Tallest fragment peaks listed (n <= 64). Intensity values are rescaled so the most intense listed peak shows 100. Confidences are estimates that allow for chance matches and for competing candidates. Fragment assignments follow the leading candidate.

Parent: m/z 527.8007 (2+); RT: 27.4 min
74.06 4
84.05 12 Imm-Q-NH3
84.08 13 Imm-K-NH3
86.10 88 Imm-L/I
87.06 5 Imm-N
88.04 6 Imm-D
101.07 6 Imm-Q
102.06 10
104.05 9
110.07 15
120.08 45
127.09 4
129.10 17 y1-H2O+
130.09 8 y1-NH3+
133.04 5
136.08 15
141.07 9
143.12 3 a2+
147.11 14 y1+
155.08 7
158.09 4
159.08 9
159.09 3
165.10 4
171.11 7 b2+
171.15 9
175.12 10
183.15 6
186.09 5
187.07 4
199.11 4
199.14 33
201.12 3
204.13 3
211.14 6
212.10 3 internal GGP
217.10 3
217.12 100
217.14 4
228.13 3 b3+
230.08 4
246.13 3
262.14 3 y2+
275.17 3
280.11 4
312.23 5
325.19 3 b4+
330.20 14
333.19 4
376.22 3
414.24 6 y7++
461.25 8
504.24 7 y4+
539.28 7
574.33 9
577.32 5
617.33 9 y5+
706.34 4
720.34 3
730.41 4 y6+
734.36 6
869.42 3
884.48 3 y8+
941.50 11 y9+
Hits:
1. IGGPLLNQDK	98%
Modifications: none
Formula: C46H79N13O15
Theoretical neutral mass: 1053.5819 Da
Precursor mass error: +4.7 ppm
Matched intensity: 35%
Backbone bonds with an ion: 8 of 9
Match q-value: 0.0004
Observed mass: 1053.587 Da
Peptide ends: one end was not made by the enzyme
Order not shown by the fragments: N7-Q8

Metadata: Enzyme: trypsin. The spectra were recorded with HCD fragmentation.